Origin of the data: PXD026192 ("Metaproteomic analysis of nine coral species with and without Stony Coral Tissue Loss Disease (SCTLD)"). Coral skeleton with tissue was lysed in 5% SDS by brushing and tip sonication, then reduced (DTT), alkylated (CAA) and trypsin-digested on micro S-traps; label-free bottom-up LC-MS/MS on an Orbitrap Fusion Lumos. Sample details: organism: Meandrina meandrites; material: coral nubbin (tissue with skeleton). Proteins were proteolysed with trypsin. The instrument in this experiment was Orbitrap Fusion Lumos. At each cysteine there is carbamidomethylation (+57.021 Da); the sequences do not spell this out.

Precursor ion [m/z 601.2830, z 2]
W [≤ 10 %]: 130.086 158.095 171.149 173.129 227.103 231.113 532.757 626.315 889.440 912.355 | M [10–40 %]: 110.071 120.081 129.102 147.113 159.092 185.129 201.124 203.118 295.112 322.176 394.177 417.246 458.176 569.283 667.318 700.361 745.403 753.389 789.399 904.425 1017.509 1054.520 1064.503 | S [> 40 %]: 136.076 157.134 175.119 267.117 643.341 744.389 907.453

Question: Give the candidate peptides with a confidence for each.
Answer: MYYTPEIER - confident, 99%

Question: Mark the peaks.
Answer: 136.076 = Y immonium, 158.095 = y(1)-NH3, 175.119 = y(1), 227.103 = internal PE, 267.117 = a(2), 295.112 = b(2), 322.176 = y(5)++, 417.246 = y(3), 458.176 = b(3), 626.315 = y(5)-NH3, 643.341 = y(5), 744.389 = y(6), 889.440 = y(7)-H2O, 907.453 = y(7)

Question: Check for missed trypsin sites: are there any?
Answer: None were missed.

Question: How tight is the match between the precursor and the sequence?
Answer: The expected m/z is 601.2815, making the error +2.4 ppm.

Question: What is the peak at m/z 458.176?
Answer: mz=458.176; ion=b(3); description=the first 3 residues (MYY), charge 1+